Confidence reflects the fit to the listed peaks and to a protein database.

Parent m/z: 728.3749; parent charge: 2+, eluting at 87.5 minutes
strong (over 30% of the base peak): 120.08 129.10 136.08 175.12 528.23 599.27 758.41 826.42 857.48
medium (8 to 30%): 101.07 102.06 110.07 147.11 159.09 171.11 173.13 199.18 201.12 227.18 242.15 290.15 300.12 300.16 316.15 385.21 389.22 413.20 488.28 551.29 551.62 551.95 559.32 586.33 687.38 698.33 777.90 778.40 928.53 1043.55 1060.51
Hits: {"(pyro)-QTSLDAVAQAVVDR": "99%"}
Precursor mass error: -0.9 ppm
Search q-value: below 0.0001
Taxon: Homo sapiens
Precursor neutral mass: 1454.735 Da
Stretches of unproven order: Q1-S3
Assignments:
mz,ion
758.41,y(7)
528.23,b(5)
175.12,y(1)
599.27,b(6)
857.48,y(8)
1043.55,y(10)
413.20,b(4)
559.32,y(5)
201.12,int SL
385.21,a(4)
290.15,y(2)
389.22,y(3)
687.38,y(6)
316.15,int SLD
300.16,int LDA
698.33,b(7)
173.13,int SL-CO
242.15,int AVA
300.12,b(3)
101.07,immonium Q
488.28,y(4)
171.11,int AV

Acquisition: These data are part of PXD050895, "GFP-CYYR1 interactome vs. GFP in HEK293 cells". Material from Homo sapiens was analysed. Recorded for this sample: strain: HEK293; material: cell lysate; extract: GFP-Trap affinity pull-down. enzyme=trypsin. Data were collected with HCD fragmentation on Q Exactive HF-X.